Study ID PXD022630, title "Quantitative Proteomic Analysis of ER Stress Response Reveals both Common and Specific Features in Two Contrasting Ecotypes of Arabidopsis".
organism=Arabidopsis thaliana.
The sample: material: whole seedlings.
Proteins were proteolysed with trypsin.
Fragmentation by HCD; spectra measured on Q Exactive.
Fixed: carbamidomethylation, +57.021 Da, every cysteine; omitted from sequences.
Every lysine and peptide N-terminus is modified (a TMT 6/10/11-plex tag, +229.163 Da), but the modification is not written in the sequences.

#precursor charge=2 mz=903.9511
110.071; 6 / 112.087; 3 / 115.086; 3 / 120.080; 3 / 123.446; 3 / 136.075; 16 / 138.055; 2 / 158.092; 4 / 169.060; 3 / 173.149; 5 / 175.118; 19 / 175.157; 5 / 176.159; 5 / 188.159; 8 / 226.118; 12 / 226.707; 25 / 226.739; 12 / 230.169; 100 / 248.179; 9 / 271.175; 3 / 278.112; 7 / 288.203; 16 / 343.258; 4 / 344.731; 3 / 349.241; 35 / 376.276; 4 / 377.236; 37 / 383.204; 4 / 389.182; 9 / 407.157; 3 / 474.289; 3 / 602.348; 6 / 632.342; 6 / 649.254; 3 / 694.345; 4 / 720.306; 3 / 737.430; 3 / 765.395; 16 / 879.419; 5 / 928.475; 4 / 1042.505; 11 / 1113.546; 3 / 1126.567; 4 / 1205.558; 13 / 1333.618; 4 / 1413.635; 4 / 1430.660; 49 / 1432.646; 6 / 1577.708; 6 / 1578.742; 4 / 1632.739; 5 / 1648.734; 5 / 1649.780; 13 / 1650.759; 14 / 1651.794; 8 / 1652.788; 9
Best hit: FPQYYNAYNELR, firm
PTMs: only the fixed ones
Calculated mass: 1805.8940 Da
Mass error: -3.5 ppm
Matched intensity: 69%
Bonds covered: 9 of 11
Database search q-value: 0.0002
Stretches of unproven order: Y8-E10
Assigned peaks: 175.118 y1 +R, 288.203 y2 +L, 694.345 y5 +YNE, 383.204 y6++ +A, 879.419 y7 +N, 1205.558 y9 +YY, 1333.618 y10 +Q, 1430.660 y11 +P, 377.236 b1 +F, 474.289 b2 +P, 602.348 b3 +Q, 765.395 b4 +Y, 928.475 b5 +Y, 1042.505 b6 +N, 1113.546 b7 +A, 1632.739 b11, 158.092 y1-NH3, 271.175 y2-NH3, 1413.635 y11-NH3, 349.241 a1, 226.118 int PQ, 278.112 int YN, 389.182 int PQY, 407.157 int YNE, 112.087 R-NH3 immonium, 120.080 F immonium, 136.075 Y immonium, 230.169 whole tag